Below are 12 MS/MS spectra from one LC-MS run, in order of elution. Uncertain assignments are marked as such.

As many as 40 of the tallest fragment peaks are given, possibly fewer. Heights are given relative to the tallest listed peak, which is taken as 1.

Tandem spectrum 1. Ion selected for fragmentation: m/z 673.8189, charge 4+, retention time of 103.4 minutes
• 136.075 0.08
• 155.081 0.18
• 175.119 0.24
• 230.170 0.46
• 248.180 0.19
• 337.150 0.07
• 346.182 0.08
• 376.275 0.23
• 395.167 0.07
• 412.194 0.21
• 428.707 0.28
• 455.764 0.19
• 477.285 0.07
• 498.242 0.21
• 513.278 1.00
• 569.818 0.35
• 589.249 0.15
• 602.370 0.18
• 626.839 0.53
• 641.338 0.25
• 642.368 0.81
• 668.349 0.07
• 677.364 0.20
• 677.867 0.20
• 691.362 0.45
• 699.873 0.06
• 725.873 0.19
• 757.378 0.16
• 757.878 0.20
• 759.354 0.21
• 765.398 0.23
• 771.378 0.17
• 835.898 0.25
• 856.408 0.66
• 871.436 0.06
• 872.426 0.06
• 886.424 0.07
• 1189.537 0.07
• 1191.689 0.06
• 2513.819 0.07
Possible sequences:
  [TMT6plex]-YC[Carbamidomethyl]K[TMT6plex]DINEC[Carbamidomethyl]ETPGIC[Carbamidomethyl]M[Oxidation]NGR via the M+1 peak (50%)
  [TMT6plex]-YC[Carbamidomethyl]K[TMT6plex]DINEC[Carbamidomethyl]ETP[Oxidation]GIC[Carbamidomethyl]MNGR via the M+1 peak (45%)
Organism: Homo sapiens
Explained peaks (best match): imm Y at 136.08; y1 at 175.12; intact tag at 230.17; y3 at 346.18; b3++ at 455.76; b4++ at 513.28; b5++ at 569.82; y5-CH4SO at 589.25; b6++ at 626.84; b7++ at 691.36; y7-CH4SO at 759.35; b8++ at 771.38; b9++ at 835.90; y8-CH4SO at 856.41; b10++ at 886.42

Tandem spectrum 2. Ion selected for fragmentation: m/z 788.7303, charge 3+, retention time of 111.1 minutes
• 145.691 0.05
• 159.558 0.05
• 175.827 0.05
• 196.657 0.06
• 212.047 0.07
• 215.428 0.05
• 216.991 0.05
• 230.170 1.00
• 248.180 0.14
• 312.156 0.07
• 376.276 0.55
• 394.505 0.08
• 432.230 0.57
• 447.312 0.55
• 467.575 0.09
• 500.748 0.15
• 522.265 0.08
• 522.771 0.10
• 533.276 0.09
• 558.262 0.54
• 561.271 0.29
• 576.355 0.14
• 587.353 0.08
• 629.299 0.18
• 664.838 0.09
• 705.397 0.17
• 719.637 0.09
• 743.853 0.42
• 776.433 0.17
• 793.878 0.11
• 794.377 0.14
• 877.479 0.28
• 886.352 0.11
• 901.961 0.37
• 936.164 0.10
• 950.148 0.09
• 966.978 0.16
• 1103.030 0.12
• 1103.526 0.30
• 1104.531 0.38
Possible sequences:
  [TMT6plex]-SDEPARDDAAVETAEEAK[TMT6plex] via the M+2 peak (99%)
Monoisotopic mass: 2361.1702 Da; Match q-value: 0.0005; Organism: Homo sapiens
Explained peaks: intact tag at 230.17; y1 at 376.28; b2 at 432.23; y2 at 447.31; b7++ at 500.75; a3 at 533.28; b8++ at 558.26; b3 at 561.27; y3 at 576.36; b10++ at 629.30; y4 at 705.40; y5 at 776.43; b13++ at 793.88; b13++ isotope at 794.38; y6 at 877.48

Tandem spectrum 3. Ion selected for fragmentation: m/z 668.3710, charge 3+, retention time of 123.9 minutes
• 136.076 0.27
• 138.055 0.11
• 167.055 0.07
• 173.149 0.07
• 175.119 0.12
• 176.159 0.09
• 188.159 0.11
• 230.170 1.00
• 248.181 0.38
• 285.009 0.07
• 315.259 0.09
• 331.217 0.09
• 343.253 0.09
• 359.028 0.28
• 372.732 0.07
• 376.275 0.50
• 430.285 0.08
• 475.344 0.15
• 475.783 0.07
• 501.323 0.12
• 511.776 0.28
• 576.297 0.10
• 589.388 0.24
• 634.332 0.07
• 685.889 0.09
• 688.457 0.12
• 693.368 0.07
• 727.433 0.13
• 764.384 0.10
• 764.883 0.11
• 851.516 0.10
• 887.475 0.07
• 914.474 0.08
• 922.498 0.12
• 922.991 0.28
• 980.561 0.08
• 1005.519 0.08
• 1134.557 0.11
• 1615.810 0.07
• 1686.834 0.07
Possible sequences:
  [TMT6plex]-TVASRYDEYVNVK[TMT6plex] via the M+1 peak (99%)
Monoisotopic mass: 2001.0937 Da; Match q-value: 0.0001; Organism: Homo sapiens
Explained peaks: imm Y at 136.08; intact tag at 230.17; b1 at 331.22; b5++ at 372.73; y1 at 376.28; b2 at 430.29; y2 at 475.34; b3 at 501.32; b7++ at 511.78; b8++ at 576.30; y3 at 589.39; y4 at 688.46; b5-NH3 at 727.43; b11++ at 764.38; b11++ isotope at 764.88; y5 at 851.52; y6 at 980.56; b7-NH3 at 1005.52; b8-NH3 at 1134.56

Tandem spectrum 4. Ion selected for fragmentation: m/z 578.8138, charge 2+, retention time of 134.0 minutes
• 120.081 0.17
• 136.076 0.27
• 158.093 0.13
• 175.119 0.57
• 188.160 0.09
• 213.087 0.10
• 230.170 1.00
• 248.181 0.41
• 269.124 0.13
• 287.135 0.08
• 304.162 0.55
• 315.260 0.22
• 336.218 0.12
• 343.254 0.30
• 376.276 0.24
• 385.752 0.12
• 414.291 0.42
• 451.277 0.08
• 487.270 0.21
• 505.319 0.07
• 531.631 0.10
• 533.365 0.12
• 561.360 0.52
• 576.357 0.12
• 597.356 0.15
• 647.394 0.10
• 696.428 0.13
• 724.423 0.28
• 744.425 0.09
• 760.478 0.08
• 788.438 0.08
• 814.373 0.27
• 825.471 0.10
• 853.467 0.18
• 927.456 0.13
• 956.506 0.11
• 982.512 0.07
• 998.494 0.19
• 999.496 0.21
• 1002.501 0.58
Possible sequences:
  [TMT6plex]-IAFYEER (99%)
Monoisotopic mass: 1155.6127 Da; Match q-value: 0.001
Explained peaks: imm F at 120.08; imm Y at 136.08; y1-NH3 at 158.09; y1 at 175.12; intact tag at 230.17; y2-NH3 at 287.14; y2 at 304.16; a1 at 315.26; b1 at 343.25; b2 at 414.29; a3 at 533.37; b3 at 561.36; a4 at 696.43; b4 at 724.42; y6 at 814.37; a5 at 825.47; b5 at 853.47; b6 at 982.51

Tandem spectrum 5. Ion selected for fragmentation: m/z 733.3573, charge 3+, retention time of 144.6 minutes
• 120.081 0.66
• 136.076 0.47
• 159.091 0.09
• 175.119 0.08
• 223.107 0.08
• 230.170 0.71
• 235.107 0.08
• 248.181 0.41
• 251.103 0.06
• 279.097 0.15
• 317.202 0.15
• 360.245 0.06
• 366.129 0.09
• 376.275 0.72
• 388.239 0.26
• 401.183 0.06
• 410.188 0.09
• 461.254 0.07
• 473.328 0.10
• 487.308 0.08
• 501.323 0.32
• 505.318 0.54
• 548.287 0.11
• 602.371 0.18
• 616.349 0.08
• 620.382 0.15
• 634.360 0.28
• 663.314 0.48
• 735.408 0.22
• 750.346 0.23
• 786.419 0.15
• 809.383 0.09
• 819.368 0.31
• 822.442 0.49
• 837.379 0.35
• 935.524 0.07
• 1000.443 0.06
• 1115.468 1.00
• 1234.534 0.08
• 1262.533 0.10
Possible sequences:
  [TMT6plex]-SGSSDSSYDFLSTEEK[TMT6plex] via the M+1 peak (99%)
Monoisotopic mass: 2196.0476 Da; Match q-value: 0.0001; Organism: Homo sapiens
Explained peaks: imm F at 120.08; imm Y at 136.08; internal SY-CO at 223.11; intact tag at 230.17; internal SY at 251.10; internal YD at 279.10; b1 at 317.20; internal SYD at 366.13; y1 at 376.28; b3 at 461.25; y2-H2O at 487.31; y2 at 505.32; b4 at 548.29; y3-H2O at 616.35; y3 at 634.36; b5 at 663.31; y4 at 735.41; b6 at 750.35; a7 at 809.38; b7-H2O at 819.37; y5 at 822.44; b7 at 837.38; y6 at 935.52; b8 at 1000.44; b9 at 1115.47; a10 at 1234.53; b10 at 1262.53

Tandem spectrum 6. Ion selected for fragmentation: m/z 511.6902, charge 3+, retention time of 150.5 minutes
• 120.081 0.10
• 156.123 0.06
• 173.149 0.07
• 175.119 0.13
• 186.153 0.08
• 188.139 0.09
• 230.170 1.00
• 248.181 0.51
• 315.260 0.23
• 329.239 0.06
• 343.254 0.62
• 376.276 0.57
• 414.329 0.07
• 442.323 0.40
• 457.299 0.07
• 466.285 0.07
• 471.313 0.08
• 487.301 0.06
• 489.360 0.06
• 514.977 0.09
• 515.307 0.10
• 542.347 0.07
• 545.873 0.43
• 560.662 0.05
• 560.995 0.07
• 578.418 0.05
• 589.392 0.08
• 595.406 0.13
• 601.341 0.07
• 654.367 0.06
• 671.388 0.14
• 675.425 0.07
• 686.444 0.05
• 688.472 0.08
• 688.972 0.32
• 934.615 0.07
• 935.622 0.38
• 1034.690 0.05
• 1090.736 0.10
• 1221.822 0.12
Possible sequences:
  [TMT6plex]-LVPFLK[TMT6plex]K[TMT6plex] via the M+1 peak (95%)
Monoisotopic mass: 1531.0470 Da; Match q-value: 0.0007
Explained peaks: imm F at 120.08; intact tag at 230.17; a1 at 315.26; b1 at 343.25; y1 at 376.28; a2 at 414.33; b2 at 442.32; y5++ at 545.87; y6++ at 595.41; b4 at 686.44; y5 at 1090.74

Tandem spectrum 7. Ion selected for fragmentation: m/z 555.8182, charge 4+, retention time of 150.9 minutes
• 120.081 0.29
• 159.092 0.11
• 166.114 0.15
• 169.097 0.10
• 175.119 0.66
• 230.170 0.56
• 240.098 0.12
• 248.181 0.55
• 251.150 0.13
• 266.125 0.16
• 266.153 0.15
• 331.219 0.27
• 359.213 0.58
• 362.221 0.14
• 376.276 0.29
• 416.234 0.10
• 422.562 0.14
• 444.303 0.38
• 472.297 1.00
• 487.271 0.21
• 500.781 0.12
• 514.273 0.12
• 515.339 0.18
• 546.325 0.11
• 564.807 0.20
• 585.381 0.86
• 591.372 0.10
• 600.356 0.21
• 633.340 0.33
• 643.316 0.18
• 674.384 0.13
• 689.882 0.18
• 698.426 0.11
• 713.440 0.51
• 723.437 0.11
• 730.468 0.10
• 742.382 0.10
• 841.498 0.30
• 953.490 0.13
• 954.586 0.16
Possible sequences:
  [TMT6plex]-EILQQLHQQLVEAERR via the M+1 peak (99%)
Monoisotopic mass: 2218.2385 Da; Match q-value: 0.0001; Organism: Homo sapiens
Explained peaks: y2++ at 166.11; y1 at 175.12; intact tag at 230.17; internal LH at 251.15; internal HQ at 266.13; y4++ at 266.15; y2 at 331.22; b1 at 359.21; y10+++ at 422.56; a2 at 444.30; b2 at 472.30; y8++ at 500.78; y4-NH3 at 514.27; b7++ at 546.33; y9++ at 564.81; b3 at 585.38; y10++ at 633.34; y5-NH3 at 643.32; b9++ at 674.38; y11++ at 689.88; b4 at 713.44; y6-NH3 at 742.38; b5 at 841.50; b6 at 954.59

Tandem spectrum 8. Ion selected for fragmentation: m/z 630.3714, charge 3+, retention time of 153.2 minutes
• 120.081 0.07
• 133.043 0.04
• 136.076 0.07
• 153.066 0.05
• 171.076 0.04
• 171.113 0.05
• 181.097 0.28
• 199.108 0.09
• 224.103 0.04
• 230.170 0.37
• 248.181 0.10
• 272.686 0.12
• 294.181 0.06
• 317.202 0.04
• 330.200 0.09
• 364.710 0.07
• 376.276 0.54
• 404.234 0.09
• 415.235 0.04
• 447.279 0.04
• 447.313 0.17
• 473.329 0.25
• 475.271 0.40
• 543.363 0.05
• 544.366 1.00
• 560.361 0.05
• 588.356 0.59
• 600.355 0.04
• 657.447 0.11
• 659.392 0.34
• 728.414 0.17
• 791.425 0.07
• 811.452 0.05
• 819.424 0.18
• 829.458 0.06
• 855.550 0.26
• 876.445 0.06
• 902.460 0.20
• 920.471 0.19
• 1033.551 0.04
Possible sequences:
  [TMT6plex]-SSALAC[Carbamidomethyl]TLPTLPAK[TMT6plex] via the M+1 peak (99%)
Monoisotopic mass: 1887.0905 Da; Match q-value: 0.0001; Organism: Homo sapiens
Explained peaks: imm C(cam) at 133.04; internal PT-CO at 171.11; internal PT-H2O at 181.10; internal PT at 199.11; intact tag at 230.17; y3++ at 272.69; b1 at 317.20; y1 at 376.28; b2 at 404.23; a3 at 447.28; y2 at 447.31; b3 at 475.27; y3 at 544.37; a4 at 560.36; b4 at 588.36; y4 at 657.45; b5 at 659.39; a6 at 791.43; b6 at 819.42; y6 at 855.55; b7-H2O at 902.46; b7 at 920.47; b8 at 1033.55

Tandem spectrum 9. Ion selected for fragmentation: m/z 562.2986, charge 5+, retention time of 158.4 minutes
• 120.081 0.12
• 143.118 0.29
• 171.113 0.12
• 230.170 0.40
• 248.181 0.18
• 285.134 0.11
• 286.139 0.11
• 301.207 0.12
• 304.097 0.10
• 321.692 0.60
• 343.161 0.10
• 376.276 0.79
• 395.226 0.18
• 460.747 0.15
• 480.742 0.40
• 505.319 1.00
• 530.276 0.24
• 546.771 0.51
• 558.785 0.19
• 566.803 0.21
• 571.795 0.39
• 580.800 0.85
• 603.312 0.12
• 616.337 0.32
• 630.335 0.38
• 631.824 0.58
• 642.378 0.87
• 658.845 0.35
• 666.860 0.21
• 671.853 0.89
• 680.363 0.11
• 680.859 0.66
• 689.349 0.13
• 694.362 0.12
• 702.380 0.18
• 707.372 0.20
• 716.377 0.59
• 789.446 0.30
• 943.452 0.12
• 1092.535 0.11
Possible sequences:
  [TMT6plex]-ALC[Carbamidomethyl]DRDVTVTAIGIGDMFHEK[TMT6plex] via the M+1 peak (99%)
Monoisotopic mass: 2805.4559 Da; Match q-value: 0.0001; Organism: Homo sapiens
Explained peaks: imm F at 120.08; internal IG-CO at 143.12; internal IG at 171.11; intact tag at 230.17; internal FH at 285.13; internal IGD at 286.14; b1 at 301.21; internal GDM at 304.10; y3++ at 321.69; internal GIGD at 343.16; y1 at 376.28; y4++ at 395.23; y5++ at 460.75; b6++ at 480.74; y2 at 505.32; b7++ at 530.28; y7++ at 546.77; b8-H2O++ at 571.80; b8++ at 580.80; y8++ at 603.31; y15+++ at 616.34; b9++ at 630.34; y9++ at 631.82; y3 at 642.38; b10-H2O++ at 671.85; b10++ at 680.86; b4 at 689.35; b11-H2O++ at 707.37; b11++ at 716.38; y4 at 789.45; b6-NH3 at 943.45; y7 at 1092.54

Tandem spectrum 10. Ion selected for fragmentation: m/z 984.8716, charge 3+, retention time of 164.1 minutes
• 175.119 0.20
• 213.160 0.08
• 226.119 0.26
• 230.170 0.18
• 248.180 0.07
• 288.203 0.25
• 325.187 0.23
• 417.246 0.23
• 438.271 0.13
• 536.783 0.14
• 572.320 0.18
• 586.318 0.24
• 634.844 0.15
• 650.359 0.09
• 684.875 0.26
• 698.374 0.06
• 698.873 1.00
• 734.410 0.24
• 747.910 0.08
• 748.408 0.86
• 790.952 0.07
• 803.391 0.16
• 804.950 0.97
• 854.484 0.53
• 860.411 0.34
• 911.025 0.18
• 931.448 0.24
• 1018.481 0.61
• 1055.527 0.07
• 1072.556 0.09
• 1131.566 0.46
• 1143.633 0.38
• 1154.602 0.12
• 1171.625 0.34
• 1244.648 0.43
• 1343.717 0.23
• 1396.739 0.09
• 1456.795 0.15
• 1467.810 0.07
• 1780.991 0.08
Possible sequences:
  [TMT6plex]-AGGSRVEEGVPQVLVLISAGPSSDEIR via the M+1 peak (99%)
Monoisotopic mass: 2950.5927 Da; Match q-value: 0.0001; Organism: Homo sapiens
Explained peaks: y1 at 175.12; internal VL at 213.16; internal PQ at 226.12; intact tag at 230.17; y2 at 288.20; internal VPQ at 325.19; y3 at 417.25; internal PQVL at 438.27; b9++ at 536.78; b10++ at 586.32; b11++ at 634.84; b12++ at 698.87; b13++ at 748.41; y7 at 803.39; b14++ at 804.95; b15++ at 854.48; y8 at 860.41; b16++ at 911.03; y9 at 931.45; y10 at 1018.48; b9-NH3 at 1055.53; b9 at 1072.56; y11 at 1131.57; a10 at 1143.63; b10-NH3 at 1154.60; b10 at 1171.63; y12 at 1244.65; y13 at 1343.72; b12 at 1396.74; y14 at 1456.80; y17 at 1780.99

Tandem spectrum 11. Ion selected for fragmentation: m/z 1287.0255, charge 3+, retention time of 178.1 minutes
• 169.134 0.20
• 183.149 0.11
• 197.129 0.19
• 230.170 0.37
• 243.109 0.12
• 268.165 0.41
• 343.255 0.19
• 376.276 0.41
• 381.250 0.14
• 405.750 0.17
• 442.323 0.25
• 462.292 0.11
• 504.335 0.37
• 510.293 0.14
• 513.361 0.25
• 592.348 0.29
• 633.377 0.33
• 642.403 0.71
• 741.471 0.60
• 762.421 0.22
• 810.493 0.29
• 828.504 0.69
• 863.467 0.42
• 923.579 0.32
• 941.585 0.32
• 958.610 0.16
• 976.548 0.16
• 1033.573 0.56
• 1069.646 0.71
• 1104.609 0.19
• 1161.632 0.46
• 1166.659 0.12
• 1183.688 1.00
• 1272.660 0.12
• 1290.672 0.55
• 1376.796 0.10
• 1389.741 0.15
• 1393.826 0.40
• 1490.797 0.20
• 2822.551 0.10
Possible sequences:
  [TMT6plex]-LVAEVSLQNPLPVALEGC[Carbamidomethyl]TFTVEGAGLTEEQK[TMT6plex] via the M+1 peak (99%)
Monoisotopic mass: 3857.0538 Da; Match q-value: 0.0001; Organism: Homo sapiens
Explained peaks: internal PV-CO at 169.13; internal PV at 197.13; intact tag at 230.17; internal QN at 243.11; internal PVA at 268.17; b1 at 343.26; y1 at 376.28; internal LPVA at 381.25; b2 at 442.32; y2 at 504.34; internal PVALE at 510.29; b3 at 513.36; y3 at 633.38; b4 at 642.40; b5 at 741.47; y4 at 762.42; b6-H2O at 810.49; b6 at 828.50; y5 at 863.47; b7-H2O at 923.58; b7 at 941.59; y6 at 976.55; y7 at 1033.57; b8 at 1069.65; y8 at 1104.61; y9 at 1161.63; b9-NH3 at 1166.66; b9 at 1183.69; y10-H2O at 1272.66; y10 at 1290.67; b11-NH3 at 1376.80; y11 at 1389.74; b11 at 1393.83; y12 at 1490.80

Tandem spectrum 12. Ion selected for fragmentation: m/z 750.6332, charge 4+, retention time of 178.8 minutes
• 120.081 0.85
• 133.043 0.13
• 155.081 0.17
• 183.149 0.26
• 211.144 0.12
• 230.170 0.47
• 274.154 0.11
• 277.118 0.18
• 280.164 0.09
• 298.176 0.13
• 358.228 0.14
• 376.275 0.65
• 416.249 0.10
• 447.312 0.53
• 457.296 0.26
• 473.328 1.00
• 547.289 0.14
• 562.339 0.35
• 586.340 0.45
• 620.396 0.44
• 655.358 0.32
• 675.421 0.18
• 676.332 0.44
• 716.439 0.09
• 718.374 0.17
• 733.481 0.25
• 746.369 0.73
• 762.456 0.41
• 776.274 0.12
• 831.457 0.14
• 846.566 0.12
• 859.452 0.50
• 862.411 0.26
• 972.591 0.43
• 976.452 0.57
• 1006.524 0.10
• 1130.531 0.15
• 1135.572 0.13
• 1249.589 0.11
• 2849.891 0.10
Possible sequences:
  [TMT6plex]-GAVEC[Carbamidomethyl]LFEMGFEEGETHLIFPK[TMT6plex] via the M+1 peak (99%)
Monoisotopic mass: 2997.5022 Da; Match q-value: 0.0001; Organism: Homo sapiens
Explained peaks: imm F at 120.08; imm C(cam) at 133.04; intact tag at 230.17; internal FE at 277.12; b2 at 358.23; y1 at 376.28; b3 at 457.30; y2 at 473.33; b4 at 586.34; y3 at 620.40; a5 at 718.37; y4 at 733.48; b5 at 746.37; a6 at 831.46; y5 at 846.57; b6 at 859.45; b7 at 1006.52; b8 at 1135.57

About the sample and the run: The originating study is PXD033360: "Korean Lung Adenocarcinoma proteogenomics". Sample from Homo sapiens. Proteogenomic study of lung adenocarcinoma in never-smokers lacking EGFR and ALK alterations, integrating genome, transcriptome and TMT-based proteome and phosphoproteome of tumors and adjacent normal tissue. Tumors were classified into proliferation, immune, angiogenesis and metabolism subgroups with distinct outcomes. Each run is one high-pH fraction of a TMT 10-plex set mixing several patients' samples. Sample conditions: material: lung tissue; clinical group: never-smoker lung adenocarcinoma without EGFR or ALK alteration; extract: tryptic peptides, high-pH reversed-phase fraction, global proteome; fraction: 19. The sample was digested using trypsin. Instrument and fragmentation method: Q Exactive, HCD.